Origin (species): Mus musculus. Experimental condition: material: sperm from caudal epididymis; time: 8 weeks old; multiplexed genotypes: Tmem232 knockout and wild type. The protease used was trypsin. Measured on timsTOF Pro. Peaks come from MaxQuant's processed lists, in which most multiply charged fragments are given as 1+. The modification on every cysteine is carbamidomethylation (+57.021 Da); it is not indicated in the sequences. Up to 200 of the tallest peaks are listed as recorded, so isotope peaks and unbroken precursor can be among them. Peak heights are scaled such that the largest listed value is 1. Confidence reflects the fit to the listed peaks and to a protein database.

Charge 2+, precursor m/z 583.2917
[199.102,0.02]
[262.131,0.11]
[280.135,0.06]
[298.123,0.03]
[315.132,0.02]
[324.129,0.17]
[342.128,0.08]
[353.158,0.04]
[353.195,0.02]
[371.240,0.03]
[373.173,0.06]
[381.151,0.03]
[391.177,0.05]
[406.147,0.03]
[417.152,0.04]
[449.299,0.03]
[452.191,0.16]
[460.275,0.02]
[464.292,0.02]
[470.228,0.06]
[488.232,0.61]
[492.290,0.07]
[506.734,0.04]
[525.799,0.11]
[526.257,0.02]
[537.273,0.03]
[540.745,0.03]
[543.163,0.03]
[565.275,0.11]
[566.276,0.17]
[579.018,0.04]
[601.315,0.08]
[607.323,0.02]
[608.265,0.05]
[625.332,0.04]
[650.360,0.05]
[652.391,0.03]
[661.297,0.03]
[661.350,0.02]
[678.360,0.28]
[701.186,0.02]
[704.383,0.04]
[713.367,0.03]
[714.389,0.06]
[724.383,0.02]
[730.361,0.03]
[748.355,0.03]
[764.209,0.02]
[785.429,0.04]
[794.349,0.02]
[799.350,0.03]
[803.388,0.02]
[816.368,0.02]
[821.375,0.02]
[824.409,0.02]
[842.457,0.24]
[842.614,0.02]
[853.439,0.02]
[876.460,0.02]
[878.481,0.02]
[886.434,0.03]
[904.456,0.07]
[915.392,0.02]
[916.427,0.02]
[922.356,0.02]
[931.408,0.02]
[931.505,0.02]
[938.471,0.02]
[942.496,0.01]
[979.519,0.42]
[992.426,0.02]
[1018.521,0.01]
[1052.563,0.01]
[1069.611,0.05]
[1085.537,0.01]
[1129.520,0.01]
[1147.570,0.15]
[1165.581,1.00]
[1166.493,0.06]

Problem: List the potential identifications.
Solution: DAHGALIPEDK, probability 99%

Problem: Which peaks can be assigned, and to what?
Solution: 1165.581 prec; 488.232 y4; 979.519 y9; 678.360 b7; 842.457 y8; 324.129 b3; 452.191 b5; 565.275 b6; 601.315 y5; 342.128 PED internal; 904.456 b9; 470.228 y4-H2O; 373.173 y3-H2O; 714.389 y6; 391.177 y3; 650.360 a7; 353.158 a4; 785.429 y7; 381.151 b4; 537.273 a6; 886.434 b9-H2O; 876.460 a9

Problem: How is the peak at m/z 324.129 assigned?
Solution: The peak at m/z 324.129 comes from b3, that is, the first 3 residues (DAH), charge 1+.

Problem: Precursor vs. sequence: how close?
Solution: The m/z should be 583.2960 in theory, so the error is -7.4 ppm.

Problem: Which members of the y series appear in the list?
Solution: y3, y4, y5, y6, y7, y8 and y9.